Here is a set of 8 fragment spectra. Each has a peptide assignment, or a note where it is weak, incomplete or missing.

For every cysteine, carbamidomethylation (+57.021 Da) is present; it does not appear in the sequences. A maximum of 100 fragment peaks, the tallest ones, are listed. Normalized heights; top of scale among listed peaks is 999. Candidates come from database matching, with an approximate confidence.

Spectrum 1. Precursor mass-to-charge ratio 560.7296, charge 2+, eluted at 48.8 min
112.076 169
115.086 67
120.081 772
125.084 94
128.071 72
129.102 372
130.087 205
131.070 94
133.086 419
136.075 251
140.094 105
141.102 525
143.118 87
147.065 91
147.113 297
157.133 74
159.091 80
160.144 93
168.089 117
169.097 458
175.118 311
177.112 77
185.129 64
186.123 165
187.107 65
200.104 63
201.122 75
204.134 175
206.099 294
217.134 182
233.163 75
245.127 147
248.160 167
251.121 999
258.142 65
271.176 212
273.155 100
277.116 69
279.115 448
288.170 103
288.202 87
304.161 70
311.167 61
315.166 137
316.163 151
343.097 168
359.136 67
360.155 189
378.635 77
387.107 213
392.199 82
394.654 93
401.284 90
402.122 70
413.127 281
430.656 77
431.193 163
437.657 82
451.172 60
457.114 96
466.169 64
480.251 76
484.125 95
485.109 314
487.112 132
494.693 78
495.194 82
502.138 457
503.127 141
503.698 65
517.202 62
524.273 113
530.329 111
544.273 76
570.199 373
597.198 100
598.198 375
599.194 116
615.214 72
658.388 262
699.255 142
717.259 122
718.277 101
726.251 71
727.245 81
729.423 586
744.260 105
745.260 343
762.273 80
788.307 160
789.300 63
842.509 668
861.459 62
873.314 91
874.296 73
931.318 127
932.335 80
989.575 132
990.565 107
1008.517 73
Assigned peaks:
- y1, 147.113
- y2, 248.160
- y4, 524.273
- b2, 169.097
- b3, 316.163
- b5, 597.198
- b6, 744.260
- b7, 873.314
- y1-H2O, 129.102
- y1-NH3, 130.087
- b6-H2O, 726.251
- a2, 141.102
- a3, 288.170
- Imm-F, 120.081
Top candidate: APFDLFETK + an iron(III) ion in place of three protons (+52.911 Da) (site open) [low]

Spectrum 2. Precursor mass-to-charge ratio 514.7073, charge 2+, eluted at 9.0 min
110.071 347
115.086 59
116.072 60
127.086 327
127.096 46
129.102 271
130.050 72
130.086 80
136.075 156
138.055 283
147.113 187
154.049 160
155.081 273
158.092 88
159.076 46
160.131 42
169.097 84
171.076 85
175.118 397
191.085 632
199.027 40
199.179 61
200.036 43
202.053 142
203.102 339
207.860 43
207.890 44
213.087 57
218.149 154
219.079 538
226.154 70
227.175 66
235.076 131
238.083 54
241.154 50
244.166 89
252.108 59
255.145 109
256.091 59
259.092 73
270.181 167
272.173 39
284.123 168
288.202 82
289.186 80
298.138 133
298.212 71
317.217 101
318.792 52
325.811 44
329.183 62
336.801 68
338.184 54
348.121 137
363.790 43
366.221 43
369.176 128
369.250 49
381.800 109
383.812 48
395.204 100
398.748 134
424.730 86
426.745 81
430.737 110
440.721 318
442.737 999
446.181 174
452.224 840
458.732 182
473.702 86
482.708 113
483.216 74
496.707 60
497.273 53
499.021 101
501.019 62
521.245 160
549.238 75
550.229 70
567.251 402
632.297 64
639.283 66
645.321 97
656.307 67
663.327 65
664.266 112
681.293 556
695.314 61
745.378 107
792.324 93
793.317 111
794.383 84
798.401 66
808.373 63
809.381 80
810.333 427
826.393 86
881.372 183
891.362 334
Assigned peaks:
- y1, 175.118
- y2, 338.184
- y3, 395.204
- y4, 452.224
- y5, 567.251
- y6, 681.293
- y7, 810.333
- y8, 881.372
- b2, 219.079
- b3, 348.121
- y1-NH3, 158.092
- y5-NH3, 550.229
- y6-NH3, 664.266
- y7-H2O, 792.324
- b2-CH4SO, 155.081
- b3-CH4SO, 284.123
- a2, 191.085
- prec-CH4SO++, 482.708
- Imm-Y, 136.075
Top candidate: M[Oxidation]AENN[Deamidated]GGYR [high]
Error: -2.8 ppm; Explained intensity: 37%; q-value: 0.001

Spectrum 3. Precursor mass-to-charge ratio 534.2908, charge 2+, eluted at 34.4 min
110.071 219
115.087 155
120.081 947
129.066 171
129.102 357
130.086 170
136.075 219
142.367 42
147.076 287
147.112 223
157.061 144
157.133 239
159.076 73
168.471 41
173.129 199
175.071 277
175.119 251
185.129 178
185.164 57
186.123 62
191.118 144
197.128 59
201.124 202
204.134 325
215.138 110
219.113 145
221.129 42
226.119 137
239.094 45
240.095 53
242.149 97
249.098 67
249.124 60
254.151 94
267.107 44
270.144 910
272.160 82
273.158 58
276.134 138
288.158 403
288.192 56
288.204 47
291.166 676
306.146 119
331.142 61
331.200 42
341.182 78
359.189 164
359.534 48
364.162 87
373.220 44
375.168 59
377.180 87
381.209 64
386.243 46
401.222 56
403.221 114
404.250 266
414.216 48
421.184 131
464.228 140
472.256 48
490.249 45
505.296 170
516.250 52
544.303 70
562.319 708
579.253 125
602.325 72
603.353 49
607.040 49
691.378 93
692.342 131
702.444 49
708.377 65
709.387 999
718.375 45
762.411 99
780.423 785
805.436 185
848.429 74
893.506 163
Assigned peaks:
- y1, 147.112
- y2, 204.134
- y3, 291.166
- y4, 404.250
- y5, 505.296
- y6, 562.319
- y7, 709.387
- y8, 780.423
- y9, 893.506
- b2, 175.071
- b3, 288.158
- b4, 359.189
- y1-H2O, 129.102
- y1-NH3, 130.086
- y2-H2O, 186.123
- y3-H2O, 273.158
- y4-H2O, 386.243
- y6-H2O, 544.303
- y7-H2O, 691.378
- y8-H2O, 762.411
- b2-H2O, 157.061
- b3-H2O, 270.144
- b4-H2O, 341.182
- a2, 147.076
- internal-LA-CO, 157.133
- internal-GT, 159.076
- internal-SL-CO, 173.129
- internal-LA, 185.129
- internal-AF-CO, 191.118
- internal-TL-H2O, 197.128
- internal-SL, 201.124
- internal-TL, 215.138
- internal-AF, 219.113
- internal-SLA-H2O, 254.151
- internal-SLA, 272.160
- internal-AFG, 276.134
- internal-FGT, 306.146
- internal-AFGT, 377.180
- Imm-F, 120.081
Top candidate: SSLAFGTLSGK [high]
Error: +1.1 ppm; Explained intensity: 74%; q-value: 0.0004; Termini: one end was not made by the enzyme

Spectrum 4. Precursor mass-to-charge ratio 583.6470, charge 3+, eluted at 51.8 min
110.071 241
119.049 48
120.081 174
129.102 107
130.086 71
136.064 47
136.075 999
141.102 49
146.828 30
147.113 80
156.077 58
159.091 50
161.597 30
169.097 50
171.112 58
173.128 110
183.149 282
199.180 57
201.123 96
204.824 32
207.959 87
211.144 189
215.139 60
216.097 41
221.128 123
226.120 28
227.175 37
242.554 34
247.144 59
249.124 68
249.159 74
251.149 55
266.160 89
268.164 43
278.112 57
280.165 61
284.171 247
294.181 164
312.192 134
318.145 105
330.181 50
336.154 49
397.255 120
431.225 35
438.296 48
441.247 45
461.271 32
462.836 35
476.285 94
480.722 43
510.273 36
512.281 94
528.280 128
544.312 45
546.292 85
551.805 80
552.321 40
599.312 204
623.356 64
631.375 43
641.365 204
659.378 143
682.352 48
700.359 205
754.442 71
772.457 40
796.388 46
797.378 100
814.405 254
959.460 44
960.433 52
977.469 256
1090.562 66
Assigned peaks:
- y1, 147.113
- y2, 284.171
- y3, 397.255
- y4, 512.281
- y5, 599.312
- y6, 700.359
- y7, 814.405
- y8, 977.469
- y9, 1090.562
- b2, 211.144
- b3, 312.192
- b5, 546.292
- b6, 659.378
- b7, 772.457
- y1-H2O, 129.102
- y1-NH3, 130.086
- y2-H2O, 266.160
- y6-H2O, 682.352
- y7-H2O, 796.388
- y7-NH3, 797.378
- y8-H2O, 959.460
- y8-NH3, 960.433
- y8-NH3++, 480.722
- b3-H2O, 294.181
- b4-H2O, 441.247
- b5-H2O, 528.280
- b6-H2O, 641.365
- b7-H2O, 754.442
- a2, 183.149
- internal-SL-CO, 173.128
- internal-LL-CO, 199.180
- internal-SL, 201.123
- internal-LT, 215.139
- internal-NT, 216.097
- internal-TF-CO, 221.128
- internal-LL, 227.175
- internal-TF, 249.124
- internal-LH, 251.149
- internal-YN, 278.112
- internal-TFS-H2O, 318.145
- internal-TFS, 336.154
- Imm-H, 110.071
- Imm-F, 120.081
- Imm-Y, 136.075
Top candidate: PLTFSLLYNTSDLHK [high]
Error: +2.7 ppm; Explained intensity: 80%; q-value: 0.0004

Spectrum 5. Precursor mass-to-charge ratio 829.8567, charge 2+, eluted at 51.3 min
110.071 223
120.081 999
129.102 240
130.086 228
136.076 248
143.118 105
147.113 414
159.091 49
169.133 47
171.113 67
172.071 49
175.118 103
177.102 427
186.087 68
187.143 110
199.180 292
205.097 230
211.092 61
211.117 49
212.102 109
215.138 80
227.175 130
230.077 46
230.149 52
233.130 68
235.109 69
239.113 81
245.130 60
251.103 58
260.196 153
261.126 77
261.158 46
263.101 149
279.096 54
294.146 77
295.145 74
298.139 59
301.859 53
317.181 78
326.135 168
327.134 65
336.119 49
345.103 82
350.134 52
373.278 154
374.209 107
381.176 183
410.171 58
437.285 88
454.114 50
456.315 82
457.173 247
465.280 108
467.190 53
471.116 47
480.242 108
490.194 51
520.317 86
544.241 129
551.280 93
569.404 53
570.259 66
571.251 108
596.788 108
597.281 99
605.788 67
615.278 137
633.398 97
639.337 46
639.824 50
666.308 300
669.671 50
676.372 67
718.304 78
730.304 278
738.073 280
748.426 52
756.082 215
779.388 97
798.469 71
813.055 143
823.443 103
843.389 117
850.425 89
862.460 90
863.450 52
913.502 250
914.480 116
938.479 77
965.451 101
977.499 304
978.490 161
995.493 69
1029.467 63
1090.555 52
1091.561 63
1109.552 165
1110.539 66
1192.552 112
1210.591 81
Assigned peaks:
- y1, 147.113
- y2, 294.146
- y3, 381.176
- y4, 544.241
- y5, 615.278
- y6, 730.304
- y7, 843.389
- b2, 205.097
- b4, 467.190
- y1-H2O, 129.102
- y1-NH3, 130.086
- y2-CH4SO, 230.149
- y3-CH4SO, 317.181
- y4-CH4SO, 480.242
- y5-CH4SO, 551.280
- y6-CH4SO, 666.308
- y7-CH4SO, 779.388
- y8-CH4SO, 850.425
- y9-CH4SO, 965.451
- a2, 177.102
- internal-YDA, 350.134
- internal-FFD, 410.171
- Imm-F, 120.081
- Imm-Y, 136.076
Top candidate: GFFDYDALN[Deamidated]AYSM[Oxidation]K [high]
Error: +1.1 ppm; Explained intensity: 39%; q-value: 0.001

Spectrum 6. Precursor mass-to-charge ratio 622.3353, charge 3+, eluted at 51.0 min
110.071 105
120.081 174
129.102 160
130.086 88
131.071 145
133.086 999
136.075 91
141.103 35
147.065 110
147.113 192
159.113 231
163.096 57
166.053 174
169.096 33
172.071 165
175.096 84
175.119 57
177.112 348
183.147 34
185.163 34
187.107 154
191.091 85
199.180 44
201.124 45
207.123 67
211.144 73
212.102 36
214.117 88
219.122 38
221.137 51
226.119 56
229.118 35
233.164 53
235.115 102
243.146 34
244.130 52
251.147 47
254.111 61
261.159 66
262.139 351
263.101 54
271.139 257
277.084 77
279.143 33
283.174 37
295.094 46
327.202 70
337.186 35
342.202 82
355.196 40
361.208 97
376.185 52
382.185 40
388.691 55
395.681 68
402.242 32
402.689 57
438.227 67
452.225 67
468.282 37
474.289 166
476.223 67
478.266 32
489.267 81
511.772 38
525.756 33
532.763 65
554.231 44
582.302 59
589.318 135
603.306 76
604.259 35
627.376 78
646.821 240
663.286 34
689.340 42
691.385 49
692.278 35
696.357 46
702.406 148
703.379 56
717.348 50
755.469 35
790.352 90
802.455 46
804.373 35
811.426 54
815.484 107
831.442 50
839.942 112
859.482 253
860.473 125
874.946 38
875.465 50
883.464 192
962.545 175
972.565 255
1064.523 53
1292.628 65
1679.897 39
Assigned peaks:
- y1, 147.113
- y2, 262.139
- y3, 361.208
- y4, 474.289
- y5, 589.318
- y6, 702.406
- y7, 815.484
- y8, 962.545
- y14++, 811.426
- y15++, 839.942
- y16++, 883.464
- b2, 187.107
- b3, 244.130
- b8, 790.352
- b8++, 395.681
- b9++, 452.225
- b10++, 525.756
- b11++, 582.302
- b13++, 696.357
- y1-H2O, 129.102
- y1-NH3, 130.086
- y15-NH3++, 831.442
- y16-NH3++, 874.946
- b2-H2O, 169.096
- b3-H2O, 226.119
- a2, 159.113
- internal-LLD, 342.202
- internal-FLLD, 489.267
- Imm-H, 110.071
- Imm-F, 120.081
Top candidate: VSGGTHNHLFLLDLVDK [high]
Error: -0.1 ppm; Explained intensity: 36%; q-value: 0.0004; Termini: one end was not made by the enzyme

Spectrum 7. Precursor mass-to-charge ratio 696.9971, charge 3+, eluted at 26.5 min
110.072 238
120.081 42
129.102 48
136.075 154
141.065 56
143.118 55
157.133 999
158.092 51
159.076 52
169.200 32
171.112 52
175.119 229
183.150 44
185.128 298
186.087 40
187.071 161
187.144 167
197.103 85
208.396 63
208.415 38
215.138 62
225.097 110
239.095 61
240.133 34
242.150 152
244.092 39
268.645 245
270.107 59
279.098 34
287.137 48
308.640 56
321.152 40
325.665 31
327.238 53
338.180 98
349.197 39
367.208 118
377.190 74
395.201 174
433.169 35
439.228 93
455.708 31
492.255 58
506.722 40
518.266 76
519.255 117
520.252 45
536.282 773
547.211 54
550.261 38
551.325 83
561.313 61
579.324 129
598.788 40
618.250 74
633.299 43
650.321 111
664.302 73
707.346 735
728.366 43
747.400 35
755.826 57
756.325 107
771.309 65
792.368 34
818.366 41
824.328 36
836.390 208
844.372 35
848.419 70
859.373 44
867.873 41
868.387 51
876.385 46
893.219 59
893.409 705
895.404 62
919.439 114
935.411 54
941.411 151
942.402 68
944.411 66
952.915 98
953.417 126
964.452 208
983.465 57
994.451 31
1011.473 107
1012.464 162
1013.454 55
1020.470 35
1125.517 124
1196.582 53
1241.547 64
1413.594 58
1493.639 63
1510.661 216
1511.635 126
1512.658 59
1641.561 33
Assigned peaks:
- y1, 175.119
- y2, 338.180
- y3, 439.228
- y4, 536.282
- y4++, 268.645
- y5, 650.321
- y5++, 325.665
- y6, 707.346
- y7, 836.390
- y8, 893.409
- y9, 964.452
- y11, 1241.547
- y13, 1413.594
- y14, 1510.661
- y14++, 755.826
- y16++, 867.873
- y18++, 952.915
- b2, 185.128
- b3, 242.150
- b6, 579.324
- b8++, 367.208
- b9, 848.419
- b10, 1011.473
- b11, 1125.517
- b12, 1196.582
- b12++, 598.788
- y1-NH3, 158.092
- y2-NH3, 321.152
- y4-H2O, 518.266
- y4-NH3, 519.255
- y5-NH3, 633.299
- y7-H2O, 818.366
- y8-NH3, 876.385
- y14-NH3, 1493.639
- y16-NH3++, 859.373
- y18-NH3++, 944.411
- b6-H2O, 561.313
- a2, 157.133
- a6, 551.325
- internal-LG-CO, 143.118
- internal-GE-CO, 159.076
- internal-LG, 171.112
- internal-NA, 186.087
- internal-GE, 187.071
- internal-SH-CO, 197.103
- internal-SH, 225.097
- internal-GEG, 244.092
- internal-PGD, 270.107
- internal-DY, 279.098
- internal-GLSH, 395.201
- internal-PGDY, 433.169
- internal-PGDYN, 547.211
- internal-PGDYNA, 618.250
- Imm-H, 110.072
- Imm-Y, 136.075
- y18++ 13C, 953.417
Top candidate: ALGLSHPGDYNAGEGNPTYR [high]
Error: +1.6 ppm; Explained intensity: 76%; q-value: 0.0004; Termini: one end was not made by the enzyme

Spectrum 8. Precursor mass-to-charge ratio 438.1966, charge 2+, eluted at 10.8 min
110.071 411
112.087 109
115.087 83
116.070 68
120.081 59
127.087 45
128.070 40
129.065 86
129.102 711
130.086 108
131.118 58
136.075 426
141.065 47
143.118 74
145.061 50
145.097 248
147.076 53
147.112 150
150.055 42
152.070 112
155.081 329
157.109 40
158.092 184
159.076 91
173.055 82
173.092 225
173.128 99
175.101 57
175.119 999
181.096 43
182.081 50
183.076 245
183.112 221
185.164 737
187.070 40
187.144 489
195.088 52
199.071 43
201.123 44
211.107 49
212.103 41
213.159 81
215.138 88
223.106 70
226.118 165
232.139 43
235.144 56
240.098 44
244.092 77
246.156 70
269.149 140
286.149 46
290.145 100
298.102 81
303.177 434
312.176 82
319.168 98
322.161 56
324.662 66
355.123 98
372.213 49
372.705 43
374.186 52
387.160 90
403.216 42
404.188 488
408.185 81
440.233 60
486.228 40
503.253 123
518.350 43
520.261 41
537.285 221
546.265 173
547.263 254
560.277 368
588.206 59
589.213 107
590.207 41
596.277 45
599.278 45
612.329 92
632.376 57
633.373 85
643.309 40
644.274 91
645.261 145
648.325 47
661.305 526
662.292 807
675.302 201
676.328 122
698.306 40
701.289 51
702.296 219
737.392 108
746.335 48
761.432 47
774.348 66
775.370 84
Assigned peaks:
- y1, 175.119
- y2, 290.145
- y3, 404.188
- y4, 503.253
- y5, 560.277
- y6, 675.302
- y7, 746.335
- y1-H2O, 157.109
- y1-NH3, 158.092
- y3-NH3, 387.160
- y4-NH3, 486.228
- b2-H2O, 183.076
- b3-H2O, 298.102
- b4-H2O, 355.123
- a2, 173.092
- internal-ADG, 244.092
- Imm-R-NH3, 112.087
Top candidate: EADGVNDR [high]
Error: +0.7 ppm; Explained intensity: 24%; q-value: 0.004; Termini: one end was not made by the enzyme

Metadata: Digestion of the proteins employed trypsin. Spectra from Q Exactive, fragmentation method HCD.